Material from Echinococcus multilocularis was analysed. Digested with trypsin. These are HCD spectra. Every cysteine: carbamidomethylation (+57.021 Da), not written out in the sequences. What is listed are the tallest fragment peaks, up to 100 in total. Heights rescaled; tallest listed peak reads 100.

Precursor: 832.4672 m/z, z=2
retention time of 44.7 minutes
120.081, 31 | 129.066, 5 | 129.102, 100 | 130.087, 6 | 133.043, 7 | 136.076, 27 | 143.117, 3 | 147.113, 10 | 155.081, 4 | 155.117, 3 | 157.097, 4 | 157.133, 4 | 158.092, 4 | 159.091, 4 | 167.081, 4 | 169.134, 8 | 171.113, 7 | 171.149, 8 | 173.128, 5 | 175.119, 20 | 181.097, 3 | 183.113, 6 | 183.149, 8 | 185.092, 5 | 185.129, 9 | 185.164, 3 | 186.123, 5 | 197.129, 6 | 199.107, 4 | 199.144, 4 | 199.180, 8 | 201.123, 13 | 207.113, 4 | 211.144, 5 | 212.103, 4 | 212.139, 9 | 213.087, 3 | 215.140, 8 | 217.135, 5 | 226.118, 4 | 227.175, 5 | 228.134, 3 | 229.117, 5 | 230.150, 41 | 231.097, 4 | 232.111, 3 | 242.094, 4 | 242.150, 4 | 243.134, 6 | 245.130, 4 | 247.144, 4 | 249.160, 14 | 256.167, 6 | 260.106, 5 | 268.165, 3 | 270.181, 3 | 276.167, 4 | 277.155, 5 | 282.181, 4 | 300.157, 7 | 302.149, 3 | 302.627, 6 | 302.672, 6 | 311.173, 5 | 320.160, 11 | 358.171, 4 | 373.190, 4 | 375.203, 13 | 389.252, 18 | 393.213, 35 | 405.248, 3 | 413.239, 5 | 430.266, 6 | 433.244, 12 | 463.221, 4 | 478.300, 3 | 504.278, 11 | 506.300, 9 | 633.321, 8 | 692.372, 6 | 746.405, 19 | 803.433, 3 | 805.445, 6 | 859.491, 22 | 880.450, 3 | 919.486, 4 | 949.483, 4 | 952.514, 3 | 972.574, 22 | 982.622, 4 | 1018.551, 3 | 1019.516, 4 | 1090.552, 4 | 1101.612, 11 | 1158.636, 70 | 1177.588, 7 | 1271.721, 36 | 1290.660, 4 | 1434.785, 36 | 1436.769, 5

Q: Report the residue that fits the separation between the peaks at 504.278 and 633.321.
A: A gap of 129.043 fits glutamate (E), residue mass 129.043.

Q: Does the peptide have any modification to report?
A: No.

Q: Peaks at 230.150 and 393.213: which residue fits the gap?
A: The gap amounts to 163.063; the matching residue is tyrosine (Y) at residue mass 163.063.

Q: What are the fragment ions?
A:
175.119	y1
276.167	y2
389.252	y3
504.278	y4
633.321	y5
746.405	y6
859.491	y7
972.574	y8
1101.612	y9
1158.636	y10
1271.721	y11
1434.785	y12
230.150	b2
393.213	b3
506.300	b4
805.445	b7
158.092	y1-NH3
212.139	b2-H2O
375.203	b3-H2O
478.300	a4
143.117	int. IG-CO
171.113	int. IG
197.129	int. LT-H2O
199.180	int. LI-CO
201.123	int. DL-CO
215.140	int. LT
227.175	int. LI
229.117	int. DL
243.134	int. EL
249.160	int. YI-CO
277.155	int. YI
300.157	int. IGE
405.248	int. KYI
413.239	int. IGEL
463.221	int. YIGE
136.076	imm. Y

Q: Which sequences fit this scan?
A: TKYIGELILEDLTR
Est. probability: 99%
Alternatives: none

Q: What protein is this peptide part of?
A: UDP-glucose 4-epimerase (EmuJ_000984800, A0A068YIL7), residues 159 to 172.